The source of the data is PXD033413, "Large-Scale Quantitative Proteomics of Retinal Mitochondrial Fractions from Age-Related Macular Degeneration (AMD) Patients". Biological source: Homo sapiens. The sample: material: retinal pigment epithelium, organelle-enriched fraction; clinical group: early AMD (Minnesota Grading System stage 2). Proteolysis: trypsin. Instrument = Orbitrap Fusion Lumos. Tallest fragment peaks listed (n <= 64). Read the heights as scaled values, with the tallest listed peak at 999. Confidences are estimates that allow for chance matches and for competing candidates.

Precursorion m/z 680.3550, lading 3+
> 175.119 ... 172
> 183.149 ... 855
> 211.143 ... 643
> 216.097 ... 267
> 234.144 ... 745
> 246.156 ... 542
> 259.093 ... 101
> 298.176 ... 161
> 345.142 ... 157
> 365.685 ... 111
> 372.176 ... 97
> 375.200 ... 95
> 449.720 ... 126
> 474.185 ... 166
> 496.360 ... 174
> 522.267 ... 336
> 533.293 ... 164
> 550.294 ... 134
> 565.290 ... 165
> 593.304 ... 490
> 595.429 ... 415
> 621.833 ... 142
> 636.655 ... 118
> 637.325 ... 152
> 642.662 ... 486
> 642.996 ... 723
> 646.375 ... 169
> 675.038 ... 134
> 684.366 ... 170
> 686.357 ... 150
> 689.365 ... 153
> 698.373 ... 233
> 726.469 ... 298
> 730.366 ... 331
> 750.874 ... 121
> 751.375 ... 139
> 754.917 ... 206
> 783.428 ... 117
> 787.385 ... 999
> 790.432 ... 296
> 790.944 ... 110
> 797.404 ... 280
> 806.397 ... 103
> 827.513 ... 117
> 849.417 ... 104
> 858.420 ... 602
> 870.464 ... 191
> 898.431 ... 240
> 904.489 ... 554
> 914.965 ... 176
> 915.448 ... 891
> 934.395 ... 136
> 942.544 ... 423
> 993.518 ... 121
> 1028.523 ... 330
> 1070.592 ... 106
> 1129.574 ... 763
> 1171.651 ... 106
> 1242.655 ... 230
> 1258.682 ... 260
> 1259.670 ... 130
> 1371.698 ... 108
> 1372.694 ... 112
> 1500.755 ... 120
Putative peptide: IPLSQEEITLQGHAFEAR
Posterior probability: 0.99
Next best: n/a
PTMs: none
Theoretical neutral mass: 2038.0484 Da
Mass error: -2.5 ppm
Share of listed intensity explained: 65%
Backbone bonds with an ion: 16 of 17
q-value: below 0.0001
Species: Homo sapiens
Observed mass: 2038.043 Da
Stretches of unproven order: S4-Q5
Ion assignments: 175.119: y1 | 246.156: y2 | 375.200: y3 | 522.267: y4 | 593.304: y5 | 730.366: y6 | 365.685: y6 2+ | 787.385: y7 | 915.448: y8 | 1028.523: y9 | 1129.574: y10 | 565.290: y10 2+ | 1242.655: y11 | 621.833: y11 2+ | 1371.698: y12 | 686.357: y12 2+ | 1500.755: y13 | 750.874: y13 2+ | 858.420: y15 2+ | 914.965: y16 2+ | 642.662: y17 3+ | 211.143: b2 | 797.404: b7 | 806.397: y14-NH3 2+ | 849.417: y15-H2O 2+ | 993.518: b9-H2O | 183.149: a2 | 216.097: SQ internal | 259.093: EE internal | 298.176: PLS internal | 345.142: SQE internal | 372.176: EEI internal | 474.185: SQEE internal | 642.996: y17 3+ isotope | 751.375: y13 2+ isotope | 1372.694: y12 isotope
Apparently also in the isolation window: RLLLVMTDQTSHLALDSK [z=3] - 234.144: y2 | 496.360: b4 | 533.293: y5 | 595.429: b5 | 646.375: y6 | 726.469: b6 | 827.513: b7 | 870.464: y8 | 942.544: b8 | 1171.651: b10 | 1258.682: b11